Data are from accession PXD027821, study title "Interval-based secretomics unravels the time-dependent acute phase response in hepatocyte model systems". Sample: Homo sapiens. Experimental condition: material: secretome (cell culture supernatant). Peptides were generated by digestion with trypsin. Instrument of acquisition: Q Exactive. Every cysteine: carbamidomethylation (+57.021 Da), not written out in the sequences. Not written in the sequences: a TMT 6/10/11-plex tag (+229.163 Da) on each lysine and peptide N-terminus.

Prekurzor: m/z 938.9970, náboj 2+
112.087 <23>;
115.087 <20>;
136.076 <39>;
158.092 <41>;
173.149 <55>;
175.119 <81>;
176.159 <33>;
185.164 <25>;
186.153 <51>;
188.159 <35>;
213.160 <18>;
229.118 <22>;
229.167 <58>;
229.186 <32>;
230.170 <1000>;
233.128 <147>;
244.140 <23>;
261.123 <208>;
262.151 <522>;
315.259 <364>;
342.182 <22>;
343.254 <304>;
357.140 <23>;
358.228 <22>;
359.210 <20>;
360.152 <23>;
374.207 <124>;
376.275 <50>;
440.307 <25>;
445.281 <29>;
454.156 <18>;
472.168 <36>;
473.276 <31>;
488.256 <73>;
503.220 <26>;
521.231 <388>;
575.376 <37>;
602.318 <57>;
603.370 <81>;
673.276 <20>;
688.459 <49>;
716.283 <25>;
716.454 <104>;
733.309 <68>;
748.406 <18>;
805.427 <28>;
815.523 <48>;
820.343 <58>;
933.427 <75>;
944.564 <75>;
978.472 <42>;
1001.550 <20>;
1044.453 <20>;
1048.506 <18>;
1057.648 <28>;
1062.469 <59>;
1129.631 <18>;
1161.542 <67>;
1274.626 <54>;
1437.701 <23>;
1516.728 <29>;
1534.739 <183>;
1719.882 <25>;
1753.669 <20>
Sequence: LPYLVELSPDGSDSR [99%]
Elemental formula: C80[13C]4H134N19[15N]O28 | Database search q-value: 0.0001 | Order taken from the database: P9-D10, G11-D13
Fragment annotation: 175.12 (y1); 262.15 (y2); 521.23 (y5); 733.31 (y7); 820.34 (y8); 933.43 (y9); 1062.47 (y10); 1161.54 (y11); 1274.63 (y12); 1534.74 (y14); 343.25 (b1); 440.31 (b2); 603.37 (b3); 716.45 (b4); 815.52 (b5); 944.56 (b6); 1057.65 (b7); 158.09 (y1-NH3); 244.14 (y2-H2O); 360.15 (y3-NH3); 503.22 (y5-H2O); 716.28 (y7-NH3); 1044.45 (y10-H2O); 1516.73 (y14-H2O); 315.26 (a1); 575.38 (a3); 688.46 (a4); 185.16 (LV-CO internal); 213.16 (LV internal); 229.12 (VE internal); 233.13 (PY-CO internal); 261.12 (PY internal); 357.14 (SPDG internal); 374.21 (PYL internal); 472.17 (PDGSD internal); 473.28 (PYLV internal); 602.32 (PYLVE internal); 112.09 (imm. R-NH3); 136.08 (imm. Y); 230.17 (intact tag)